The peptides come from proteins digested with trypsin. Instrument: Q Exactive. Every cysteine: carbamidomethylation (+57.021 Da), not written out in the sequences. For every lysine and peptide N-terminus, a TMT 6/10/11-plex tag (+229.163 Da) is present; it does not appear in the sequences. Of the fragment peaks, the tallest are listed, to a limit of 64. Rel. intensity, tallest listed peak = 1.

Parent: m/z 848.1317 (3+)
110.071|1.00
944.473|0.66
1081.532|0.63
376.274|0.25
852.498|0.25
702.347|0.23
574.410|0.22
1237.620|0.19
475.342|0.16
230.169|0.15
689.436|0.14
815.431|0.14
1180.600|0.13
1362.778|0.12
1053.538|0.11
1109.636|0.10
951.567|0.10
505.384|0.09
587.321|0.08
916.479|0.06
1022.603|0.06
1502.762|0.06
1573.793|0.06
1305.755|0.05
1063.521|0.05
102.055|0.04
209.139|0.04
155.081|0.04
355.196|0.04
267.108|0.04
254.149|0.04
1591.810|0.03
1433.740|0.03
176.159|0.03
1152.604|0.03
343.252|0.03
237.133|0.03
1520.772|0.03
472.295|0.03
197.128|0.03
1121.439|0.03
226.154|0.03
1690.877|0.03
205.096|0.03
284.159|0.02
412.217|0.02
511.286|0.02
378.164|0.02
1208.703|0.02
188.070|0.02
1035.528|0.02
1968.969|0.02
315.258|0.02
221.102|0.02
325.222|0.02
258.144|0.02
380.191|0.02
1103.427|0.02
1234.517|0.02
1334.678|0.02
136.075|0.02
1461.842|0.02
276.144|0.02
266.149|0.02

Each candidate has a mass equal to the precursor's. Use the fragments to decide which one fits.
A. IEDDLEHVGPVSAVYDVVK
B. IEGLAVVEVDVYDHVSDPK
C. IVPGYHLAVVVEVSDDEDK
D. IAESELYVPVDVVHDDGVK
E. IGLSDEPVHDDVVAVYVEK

Final answer: A, IEDDLEHVGPVSAVYDVVK.

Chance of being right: 99%
Peak annotations:
immonium E 102.055
immonium H 110.071
immonium Y 136.075
internal-GP 155.081
internal-PV 197.128
internal-HV-CO 209.139
whole tag 230.169
internal-HV 237.133
internal-VGP 254.149
internal-VSA 258.144
internal-PVS-H2O 266.149
internal-EH 267.108
internal-PVS 284.159
a(1) 315.258
b(1) 343.252
internal-PVSA 355.196
y(1) 376.274
internal-VYD 378.164
internal-LEH 380.191
b(2) 472.295
y(2) 475.342
y(3) 574.410
b(3) 587.321
y(4) 689.436
b(4) 702.347
b(5) 815.431
y(5) 852.498
a(6) 916.479
b(6) 944.473
y(6) 951.567
y(7) 1022.603
a(7) 1053.538
b(7)-H2O 1063.521
b(7) 1081.532
y(8) 1109.636
a(8) 1152.604
b(8) 1180.600
y(9) 1208.703
b(9) 1237.620
y(10) 1305.755
b(10) 1334.678
y(11) 1362.778
b(11) 1433.740
y(12) 1461.842
b(12)-H2O 1502.762
b(12) 1520.772
b(13)-H2O 1573.793
b(13) 1591.810
b(14) 1690.877
b(16) 1968.969